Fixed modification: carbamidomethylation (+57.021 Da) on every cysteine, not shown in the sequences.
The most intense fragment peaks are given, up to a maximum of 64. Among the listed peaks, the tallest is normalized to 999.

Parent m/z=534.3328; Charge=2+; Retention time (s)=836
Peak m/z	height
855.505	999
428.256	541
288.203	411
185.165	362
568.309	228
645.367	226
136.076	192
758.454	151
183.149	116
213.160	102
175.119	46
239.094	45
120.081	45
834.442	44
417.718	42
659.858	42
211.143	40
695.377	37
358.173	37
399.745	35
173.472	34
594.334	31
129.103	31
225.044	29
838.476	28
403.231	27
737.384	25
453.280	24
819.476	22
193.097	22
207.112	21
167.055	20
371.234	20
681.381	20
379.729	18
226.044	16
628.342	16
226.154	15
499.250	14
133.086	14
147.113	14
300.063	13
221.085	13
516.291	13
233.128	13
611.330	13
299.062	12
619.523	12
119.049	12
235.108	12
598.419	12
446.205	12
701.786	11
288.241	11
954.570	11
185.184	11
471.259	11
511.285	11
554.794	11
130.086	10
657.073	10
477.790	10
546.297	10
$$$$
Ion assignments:
175.12  y_1
183.15  PI-CO internal
185.17  a_2
211.14  PI internal
213.16  b_2
288.20  y_2
358.17  K[GG]D internal
379.73  y_5++
403.23  y_3
428.26  y_6++
453.28  PIK[GG] internal
471.26  IK[GG]D internal
477.79  y_7++
568.31  PIK[GG]D internal
628.34  y_4-NH3
645.37  y_4
758.45  y_5
838.48  y_6-NH3
855.51  y_6
954.57  y_7
What it could be:
- IVPIK[GG]DIR	0.99
PTMs: a diglycine remnant of ubiquitin on K5; Elemental formula: C48H86N14O13; Calculated monoisotopic mass: 1066.6499 Da; Error: +1.1 ppm; Share of listed intensity explained: 76%; Cleavages seen: 7 of 7; Protein: Insulin-degrading enzyme (Ide, Q9JHR7); Position in protein: 304-311; Species: Mus musculus; Measured neutral mass: 1066.651 Da

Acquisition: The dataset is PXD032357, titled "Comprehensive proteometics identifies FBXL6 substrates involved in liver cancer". The sample was prepared from Mus musculus. Conditions of this sample: material: liver tissue; health: normal tissue. The digest was prepared with trypsin. These are HCD spectra acquired on Orbitrap Fusion.